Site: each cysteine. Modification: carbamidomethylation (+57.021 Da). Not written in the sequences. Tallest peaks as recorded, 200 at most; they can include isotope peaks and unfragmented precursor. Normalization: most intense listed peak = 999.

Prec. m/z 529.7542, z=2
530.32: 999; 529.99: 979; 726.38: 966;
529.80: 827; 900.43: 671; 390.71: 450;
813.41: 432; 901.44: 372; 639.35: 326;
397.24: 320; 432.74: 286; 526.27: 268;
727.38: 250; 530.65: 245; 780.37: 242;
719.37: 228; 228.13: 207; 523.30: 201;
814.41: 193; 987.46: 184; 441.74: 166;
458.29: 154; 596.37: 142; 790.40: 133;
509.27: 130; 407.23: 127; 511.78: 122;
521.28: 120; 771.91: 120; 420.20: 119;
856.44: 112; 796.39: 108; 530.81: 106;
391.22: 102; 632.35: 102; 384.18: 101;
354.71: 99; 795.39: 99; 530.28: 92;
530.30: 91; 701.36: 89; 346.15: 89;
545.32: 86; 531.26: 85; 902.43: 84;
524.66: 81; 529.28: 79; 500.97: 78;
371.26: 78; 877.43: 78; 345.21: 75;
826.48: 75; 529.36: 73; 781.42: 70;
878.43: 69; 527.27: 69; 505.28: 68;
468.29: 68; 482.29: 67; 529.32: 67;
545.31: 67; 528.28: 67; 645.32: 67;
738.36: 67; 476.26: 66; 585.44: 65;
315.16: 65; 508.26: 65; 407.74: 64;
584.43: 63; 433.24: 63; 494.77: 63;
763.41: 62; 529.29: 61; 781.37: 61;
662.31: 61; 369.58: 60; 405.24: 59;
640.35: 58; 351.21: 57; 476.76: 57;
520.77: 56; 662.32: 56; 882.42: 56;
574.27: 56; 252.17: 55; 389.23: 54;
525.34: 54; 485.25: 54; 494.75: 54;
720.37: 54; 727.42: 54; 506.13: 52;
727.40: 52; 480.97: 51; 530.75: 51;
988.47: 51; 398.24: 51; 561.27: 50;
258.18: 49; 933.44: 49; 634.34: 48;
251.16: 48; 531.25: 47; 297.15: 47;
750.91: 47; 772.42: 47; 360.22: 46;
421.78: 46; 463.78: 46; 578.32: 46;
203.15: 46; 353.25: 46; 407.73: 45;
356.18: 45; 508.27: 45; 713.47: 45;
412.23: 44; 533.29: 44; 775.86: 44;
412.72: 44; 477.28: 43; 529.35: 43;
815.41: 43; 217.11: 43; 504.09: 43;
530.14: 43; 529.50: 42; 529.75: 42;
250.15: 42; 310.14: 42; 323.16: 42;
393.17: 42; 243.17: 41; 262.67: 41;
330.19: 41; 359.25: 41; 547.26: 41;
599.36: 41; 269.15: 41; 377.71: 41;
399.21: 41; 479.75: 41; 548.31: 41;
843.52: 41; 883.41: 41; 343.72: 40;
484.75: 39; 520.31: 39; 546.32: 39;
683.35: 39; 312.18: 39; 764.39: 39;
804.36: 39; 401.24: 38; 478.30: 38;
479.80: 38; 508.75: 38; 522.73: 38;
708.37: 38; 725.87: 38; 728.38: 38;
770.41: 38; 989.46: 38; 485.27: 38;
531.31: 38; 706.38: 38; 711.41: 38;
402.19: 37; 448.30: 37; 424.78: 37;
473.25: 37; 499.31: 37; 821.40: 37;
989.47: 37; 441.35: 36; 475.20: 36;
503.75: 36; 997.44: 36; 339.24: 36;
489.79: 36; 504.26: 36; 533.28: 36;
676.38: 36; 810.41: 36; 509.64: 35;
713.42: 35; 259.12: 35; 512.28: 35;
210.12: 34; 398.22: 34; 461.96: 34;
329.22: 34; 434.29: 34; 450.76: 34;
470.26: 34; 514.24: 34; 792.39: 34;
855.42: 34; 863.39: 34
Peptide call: ASSSSLEKSY 0.99
Modifications: none
Molecular formula: C44H71N11O19
Theoretical neutral mass: 1057.4928 Da
Cleavages seen: 9 of 9
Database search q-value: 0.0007
Residues whose order the peaks leave open: none
Peak labels:
| m/z | ion |
|---|---|
| 228.13 | b3-H2O |
| 269.15 | y2 |
| 315.16 | b4-H2O |
| 397.24 | y3 |
| 398.22 | y3 iso1 |
| 407.23 | y7^2+ |
| 420.20 | b5 |
| 509.27 | y4-NH3 |
| 526.27 | y4 |
| 527.27 | y4 iso1 |
| 533.29 | b6 |
| 639.35 | y5 |
| 640.35 | y5 iso1 |
| 662.31 | b7 |
| 726.38 | y6 |
| 727.38 | y6 iso1 |
| 772.42 | b8-H2O |
| 790.40 | b8 |
| 795.39 | y7-H2O |
| 796.39 | y7-NH3 |
| 813.41 | y7 |
| 814.41 | y7 iso1 |
| 877.43 | b9 |
| 900.43 | y8 |
| 901.44 | y8 iso1 |
| 987.46 | y9 |
| 988.47 | y9 iso1 |

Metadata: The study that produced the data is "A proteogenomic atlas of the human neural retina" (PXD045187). Organism of origin: Homo sapiens. Retina homogenised, reduced/alkylated, in-solution digestion with trypsin, chymotrypsin or LysC+AspN; Evosep One C18 (30 samples/day), timsTOF Pro 2, positive mode dda-PASEF. Recorded for this sample: material: neural retina; clinical group: healthy (no visual impairment). Enzyme used for proteolysis: chymotrypsin. Source instrument: timsTOF Pro 2. MS2 resolution: low (0.5 m/z tolerance).